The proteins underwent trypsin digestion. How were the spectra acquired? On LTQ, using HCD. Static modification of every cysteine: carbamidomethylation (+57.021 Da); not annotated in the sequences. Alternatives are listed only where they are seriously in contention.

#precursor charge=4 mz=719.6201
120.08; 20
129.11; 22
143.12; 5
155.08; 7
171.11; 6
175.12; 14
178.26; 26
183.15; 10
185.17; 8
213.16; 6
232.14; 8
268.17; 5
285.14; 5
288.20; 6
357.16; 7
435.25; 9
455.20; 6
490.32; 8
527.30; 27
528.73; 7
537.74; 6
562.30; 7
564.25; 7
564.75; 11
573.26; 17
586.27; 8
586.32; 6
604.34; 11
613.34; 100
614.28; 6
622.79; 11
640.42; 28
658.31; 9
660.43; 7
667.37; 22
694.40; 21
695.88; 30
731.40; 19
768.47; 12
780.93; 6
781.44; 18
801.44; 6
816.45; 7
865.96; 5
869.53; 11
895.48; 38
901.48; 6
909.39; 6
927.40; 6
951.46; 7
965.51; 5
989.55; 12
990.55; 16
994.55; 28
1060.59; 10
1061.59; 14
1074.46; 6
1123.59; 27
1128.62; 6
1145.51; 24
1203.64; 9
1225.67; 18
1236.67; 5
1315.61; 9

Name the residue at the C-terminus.
Residue: arginine (R).

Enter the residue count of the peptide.
A total of 27 residues.

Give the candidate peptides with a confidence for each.
* FHNPDNTTFAVAVAGPIEVNSPHATLR (firm)

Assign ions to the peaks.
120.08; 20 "imm F"
129.11; 22 "?"
143.12; 5 "AV-CO internal"
155.08; 7 "GP internal"
171.11; 6 "AV internal"
175.12; 14 "y1"
178.26; 26 "?"
183.15; 10 "?"
185.17; 8 "?"
213.16; 6 "?"
232.14; 8 "y6^3+"
268.17; 5 "GPI internal"
285.14; 5 "b2"
288.20; 6 "y2"
357.16; 7 "?"
435.25; 9 "?"
455.20; 6 "b8-H2O^2+"
490.32; 8 "?"
527.30; 27 "?"
528.73; 7 "b9-H2O^2+"
537.74; 6 "b9^2+"
562.30; 7 "y10^2+"
564.25; 7 "b10-H2O^2+"
564.75; 11 "b10-NH3^2+"
573.26; 17 "b10^2+"
586.27; 8 "?"
586.32; 6 "?"
604.34; 11 "?"
613.34; 100 "?"
614.28; 6 "b11-NH3^2+"
622.79; 11 "b11^2+"
640.42; 28 "?"
658.31; 9 "b12^2+"
660.43; 7 "?"
667.37; 22 "y12^2+"
694.40; 21 "y6"
695.88; 30 "y13^2+"
731.40; 19 "y14^2+"
768.47; 12 "?"
780.93; 6 "y15^2+"
781.44; 18 "y7"
801.44; 6 "?"
816.45; 7 "y16^2+"
865.96; 5 "?"
869.53; 11 "?"
895.48; 38 "y8"
901.48; 6 "?"
909.39; 6 "b8-H2O"
927.40; 6 "b8"
951.46; 7 "?"
965.51; 5 "?"
989.55; 12 "?"
990.55; 16 "?"
994.55; 28 "y9"
1060.59; 10 "?"
1061.59; 14 "?"
1074.46; 6 "b9"
1123.59; 27 "y10"
1128.62; 6 "?"
1145.51; 24 "b10"
1203.64; 9 "?"
1225.67; 18 "?"
1236.67; 5 "y11"
1315.61; 9 "b12"

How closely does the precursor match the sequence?
The theoretical value, m/z 719.6176, yields a relative error of +3.5 ppm.

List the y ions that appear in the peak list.
y1, y2, y6, y7, y8, y9, y10, y11, y12, y13, y14, y15 and y16.

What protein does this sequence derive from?
HTH-type transcriptional regulator TtuA (RHE_CH03630, Q2K451), residues 248 to 274.

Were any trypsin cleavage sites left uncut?
No missed sites.